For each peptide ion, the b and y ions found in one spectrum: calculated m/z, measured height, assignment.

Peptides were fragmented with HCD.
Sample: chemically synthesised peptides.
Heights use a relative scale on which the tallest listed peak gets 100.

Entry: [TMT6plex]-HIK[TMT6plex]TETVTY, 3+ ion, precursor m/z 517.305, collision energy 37
"182.081","35" y(1)
"184.118","1" b(1)++
"283.129","25" y(2)
"367.229","20" b(1)
"419.289","24" b(3)++
"469.813","12" b(4)++
"480.313","7" b(2)
"534.334","79" b(5)++
"584.858","100" b(6)++
"634.392","23" b(7)++
"684.916","4" b(8)++
"1067.661","1" b(5)
"1168.709","1" b(6)

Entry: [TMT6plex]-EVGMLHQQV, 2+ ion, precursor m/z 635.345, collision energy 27
"246.145","9" y(2)
"359.213","4" b(1)
"374.203","16" y(3)
"448.747","27" b(6)++
"511.262","16" y(4)
"512.776","100" b(7)++
"515.303","2" b(3)
"576.805","98" b(8)++
"624.346","3" y(5)
"646.343","17" b(4)
"759.427","39" b(5)
"896.486","35" b(6)
"911.477","1" y(8)
"1024.545","8" b(7)

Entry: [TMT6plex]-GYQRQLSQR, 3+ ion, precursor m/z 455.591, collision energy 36
"175.119","88" y(1)
"287.192","23" b(1)
"303.178","9" y(2)
"367.711","57" b(4)++
"390.210","88" y(3)
"431.740","43" b(5)++
"450.255","100" b(2)
"488.282","35" b(6)++
"503.294","63" y(4)
"531.798","48" b(7)++
"539.791","9" y(8)++
"578.314","40" b(3)
"595.828","62" b(8)++
"631.352","60" y(5)

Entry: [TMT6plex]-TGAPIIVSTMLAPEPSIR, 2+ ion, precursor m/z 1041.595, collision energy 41
"175.119","37" y(1)
"288.203","6" y(2)
"331.218","30" b(1)
"388.239","81" b(2)
"459.276","94" b(3)
"472.288","100" y(4)
"556.329","19" b(4)
"669.413","55" b(5)
"698.383","19" y(6)
"769.420","15" y(7)
"782.497","31" b(6)
"881.566","11" b(7)
"882.504","8" y(8)
"968.598","6" b(8)
"1013.545","6" y(9)
"1069.646","5" b(9)
"1114.593","6" y(10)
"1200.686","5" b(10)
"1201.625","12" y(11)
"1300.693","9" y(12)
"1313.770","2" b(11)
"1413.777","5" y(13)
"1623.914","9" y(15)
"1751.972","3" y(17)

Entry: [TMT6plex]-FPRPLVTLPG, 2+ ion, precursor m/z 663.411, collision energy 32
"173.092","84" y(2)
"286.176","7" y(3)
"377.239","14" b(1)
"420.768","2" b(5)++
"470.303","5" b(6)++
"520.826","37" b(7)++
"577.368","100" b(8)++
"625.895","13" b(9)++
"630.393","4" b(3)
"840.529","2" b(5)
"939.598","7" b(6)
"949.583","30" y(9)
"1040.645","27" b(7)
"1153.729","60" b(8)

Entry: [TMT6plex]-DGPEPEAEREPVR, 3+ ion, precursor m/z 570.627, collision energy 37
"175.119","82" y(1)
"250.645","2" y(4)++
"274.187","1" y(2)
"328.696","22" y(5)++
"345.197","34" b(1)
"371.240","42" y(3)
"393.217","2" y(6)++
"402.219","56" b(2)
"428.735","49" y(7)++
"499.271","7" b(3)
"500.283","14" y(4)
"541.783","86" y(9)++
"605.799","12" b(9)++
"606.304","12" y(10)++
"628.314","100" b(4)
"654.831","5" y(11)++
"670.320","17" b(10)++
"683.341","61" y(12)++
"718.846","9" b(11)++
"768.381","25" b(12)++
"854.409","13" b(6)
"925.446","5" b(7)
"1054.489","4" b(8)
"1082.559","1" y(9)

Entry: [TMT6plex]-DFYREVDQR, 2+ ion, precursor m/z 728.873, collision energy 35
"175.119","16" y(1)
"303.178","100" y(2)
"345.197","11" b(1)
"406.219","1" b(4)++
"492.266","4" b(2)
"517.273","2" y(4)
"556.778","8" y(8)++
"577.788","9" b(7)++
"641.817","2" b(8)++
"646.315","3" y(5)
"655.329","3" b(3)
"940.473","1" b(5)
"1039.541","1" b(6)
"1112.548","2" y(8)
"1154.568","15" b(7)
"1282.627","1" b(8)

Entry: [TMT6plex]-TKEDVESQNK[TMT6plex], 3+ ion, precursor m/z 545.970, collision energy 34
"352.195","32" b(4)++
"376.276","56" y(1)
"459.313","37" b(2)
"490.319","94" y(2)
"588.355","16" b(3)
"618.377","30" y(3)
"703.382","100" b(4)
"705.409","70" y(4)
"802.451","30" b(5)
"834.452","21" y(5)
"931.493","28" b(6)

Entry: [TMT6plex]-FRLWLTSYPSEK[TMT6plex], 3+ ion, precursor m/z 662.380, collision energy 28
"267.173","3" b(2)++
"323.716","2" b(3)++
"345.205","89" y(4)++
"376.276","18" y(1)
"416.755","3" b(4)++
"426.737","14" y(5)++
"473.297","5" b(5)++
"505.318","9" y(2)
"523.821","12" b(6)++
"567.337","30" b(7)++
"592.350","24" y(3)
"648.869","77" b(8)++
"689.403","100" y(4)
"697.395","5" b(9)++
"740.911","2" b(10)++
"805.432","3" b(11)++
"852.466","5" y(5)
"939.498","4" y(6)
"945.587","1" b(5)
"1040.546","2" y(7)
"1133.667","3" b(7)
"1296.730","5" b(8)